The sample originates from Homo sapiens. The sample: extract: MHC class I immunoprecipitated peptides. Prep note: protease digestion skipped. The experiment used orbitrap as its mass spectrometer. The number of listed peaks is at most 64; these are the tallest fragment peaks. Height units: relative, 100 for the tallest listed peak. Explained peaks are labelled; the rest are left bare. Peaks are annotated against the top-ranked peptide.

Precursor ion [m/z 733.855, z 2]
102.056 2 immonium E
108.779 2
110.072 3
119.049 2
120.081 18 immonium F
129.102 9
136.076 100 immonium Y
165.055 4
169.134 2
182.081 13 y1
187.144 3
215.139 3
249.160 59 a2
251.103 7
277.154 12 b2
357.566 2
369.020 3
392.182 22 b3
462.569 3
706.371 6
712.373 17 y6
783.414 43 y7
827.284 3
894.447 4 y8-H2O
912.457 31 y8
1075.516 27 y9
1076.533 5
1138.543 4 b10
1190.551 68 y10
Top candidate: YLDYEAGRLGFY (almost certain)
PTMs: none
Calculated mass: 1465.6878 Da
Explained intensity: 88%
Bond coverage: 7 of 11
Protein match: E3 ubiquitin-protein ligase TRIM41 (TRIM41, Q8WV44)
Precursor neutral mass: 1465.695 Da